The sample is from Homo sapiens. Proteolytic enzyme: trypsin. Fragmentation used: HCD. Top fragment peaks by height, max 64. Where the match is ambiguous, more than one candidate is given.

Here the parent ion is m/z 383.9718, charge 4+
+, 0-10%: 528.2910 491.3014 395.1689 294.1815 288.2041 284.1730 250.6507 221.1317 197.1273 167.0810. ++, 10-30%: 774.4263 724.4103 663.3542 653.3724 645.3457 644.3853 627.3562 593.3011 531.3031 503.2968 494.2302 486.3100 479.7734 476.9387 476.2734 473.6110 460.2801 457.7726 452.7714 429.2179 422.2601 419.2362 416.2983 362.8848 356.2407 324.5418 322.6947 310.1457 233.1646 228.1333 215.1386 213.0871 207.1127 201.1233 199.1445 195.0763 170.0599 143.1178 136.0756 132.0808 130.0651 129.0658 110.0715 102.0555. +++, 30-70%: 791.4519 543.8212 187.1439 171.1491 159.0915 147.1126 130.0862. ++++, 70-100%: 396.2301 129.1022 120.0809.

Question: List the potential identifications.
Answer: NSRAVTIFIRGGNK (0.99)

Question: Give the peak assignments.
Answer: 120.08 (imm(F)) | 129.10 (y1-18) | 130.09 (y1-17) | 147.11 (y1) | 322.69 (y6(2+)) | 396.23 (y7(2+)) | 429.22 (b4) | 452.77 (y8(2+)) | 473.61 (y13(3+)) | 503.30 (y9(2+)) | 528.29 (b5) | 531.30 (y5) | 543.82 (y10-18(2+)) | 627.36 (y6-17) | 644.39 (y6) | 724.41 (b7-18) | 774.43 (y7-17) | 791.45 (y7)

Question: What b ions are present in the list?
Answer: b4 and b5.

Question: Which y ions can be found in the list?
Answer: y1, y5, y6, y7, y8, y9 and y13.